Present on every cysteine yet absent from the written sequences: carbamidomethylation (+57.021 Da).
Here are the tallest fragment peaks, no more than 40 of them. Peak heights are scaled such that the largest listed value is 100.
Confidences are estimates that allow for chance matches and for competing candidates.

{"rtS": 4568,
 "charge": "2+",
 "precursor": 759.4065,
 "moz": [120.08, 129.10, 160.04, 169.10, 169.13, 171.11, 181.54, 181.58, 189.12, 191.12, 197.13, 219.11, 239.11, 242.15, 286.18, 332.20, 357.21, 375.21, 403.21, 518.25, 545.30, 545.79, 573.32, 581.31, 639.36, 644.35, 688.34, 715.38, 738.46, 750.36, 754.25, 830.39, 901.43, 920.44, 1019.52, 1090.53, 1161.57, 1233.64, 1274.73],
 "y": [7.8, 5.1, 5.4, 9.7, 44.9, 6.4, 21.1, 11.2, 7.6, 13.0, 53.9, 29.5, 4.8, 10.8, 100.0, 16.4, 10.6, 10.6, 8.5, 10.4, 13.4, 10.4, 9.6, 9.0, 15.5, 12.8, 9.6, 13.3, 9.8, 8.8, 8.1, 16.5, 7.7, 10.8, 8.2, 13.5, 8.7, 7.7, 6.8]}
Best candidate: AFLADPSAFVAAAPVA [almost certain]
Modifications: none | Formula: C72H108N16O20 | Calculated mass: 1516.7926 Da | Mass error: +3.9 ppm | Matched intensity: 41% | Cleavages seen: 8 of 15 | Observed mass: 1516.798 Da | Stretches of unproven order: A1-F2, A4-D5, P6-F9, V15-A16
Peak annotations: 120.08 (imm F), 171.11 (y2-H2O), 189.12 (y2), 191.12 (a2), 219.11 (b2), 242.15 (int. VAA), 286.18 (y3), 332.20 (b3), 357.21 (y4), 518.25 (b5), 920.44 (b9), 1019.52 (b10), 1161.57 (b12)

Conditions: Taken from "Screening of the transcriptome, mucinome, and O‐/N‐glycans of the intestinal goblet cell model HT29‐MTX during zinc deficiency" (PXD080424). The sample was obtained from Homo sapiens. The protein sample was treated with trypsin for digestion. Instrument: Orbitrap Eclipse; fragmentation: HCD.